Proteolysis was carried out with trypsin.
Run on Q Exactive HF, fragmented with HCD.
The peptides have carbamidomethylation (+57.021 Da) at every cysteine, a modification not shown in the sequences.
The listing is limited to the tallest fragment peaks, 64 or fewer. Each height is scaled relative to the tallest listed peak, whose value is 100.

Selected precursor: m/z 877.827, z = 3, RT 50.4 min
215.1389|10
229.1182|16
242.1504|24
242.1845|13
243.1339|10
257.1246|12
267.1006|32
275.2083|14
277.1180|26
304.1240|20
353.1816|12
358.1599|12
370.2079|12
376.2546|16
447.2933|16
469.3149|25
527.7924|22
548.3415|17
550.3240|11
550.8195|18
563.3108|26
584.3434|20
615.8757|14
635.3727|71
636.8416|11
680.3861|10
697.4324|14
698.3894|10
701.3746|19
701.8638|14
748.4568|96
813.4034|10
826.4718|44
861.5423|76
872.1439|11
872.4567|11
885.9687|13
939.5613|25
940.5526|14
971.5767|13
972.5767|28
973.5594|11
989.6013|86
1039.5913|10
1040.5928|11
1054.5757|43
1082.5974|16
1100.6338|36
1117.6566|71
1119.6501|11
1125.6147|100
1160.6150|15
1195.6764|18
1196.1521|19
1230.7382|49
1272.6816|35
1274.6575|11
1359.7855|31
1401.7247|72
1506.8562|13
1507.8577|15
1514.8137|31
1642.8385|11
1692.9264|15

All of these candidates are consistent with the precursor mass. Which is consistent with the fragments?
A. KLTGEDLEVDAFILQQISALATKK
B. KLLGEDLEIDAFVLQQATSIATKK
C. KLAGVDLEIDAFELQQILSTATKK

KLAGVDLEIDAFELQQILSTATKK, listed as C. b and y ions matched: 4 for A, 5 for B and 30 for C.

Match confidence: high
What each peak is: 275.2083 is y(2)+ | 376.2546 is y(3)+ | 447.2933 is y(4)+ | 548.3415 is y(5)+ | 635.3727 is y(6)+ | 748.4568 is y(7)+ | 861.5423 is y(8)+ | 989.6013 is y(9)+ | 1117.6566 is y(10)+ | 1230.7382 is y(11)+ | 615.8757 is y(11)++ | 1359.7855 is y(12)+ | 1506.8562 is y(13)+ | 1692.9264 is y(15)+ | 242.1845 is b(2)+ | 469.3149 is b(5)+ | 584.3434 is b(6)+ | 697.4324 is b(7)+ | 826.4718 is b(8)+ | 939.5613 is b(9)+ | 1054.5757 is b(10)+ | 527.7924 is b(10)++ | 1125.6147 is b(11)+ | 563.3108 is b(11)++ | 1272.6816 is b(12)+ | 636.8416 is b(12)++ | 1401.7247 is b(13)+ | 701.3746 is b(13)++ | 1514.8137 is b(14)+ | 885.9687 is b(16)++ | 971.5767 is y(9)-H2O+ | 972.5767 is y(9)-NH3+ | 1100.6338 is y(10)-NH3+ | 550.3240 is y(10)-H2O++ | 550.8195 is y(10)-NH3++ | 872.1439 is prec-NH3+++ | 215.1389 is internal LE-CO | 229.1182 is internal DL | 242.1504 is internal LQ | 243.1339 is internal LE | 257.1246 is internal QQ | 277.1180 is internal FE | 358.1599 is internal DLE | 370.2079 is internal LQQ | 1507.8577 is y(13)+ 13C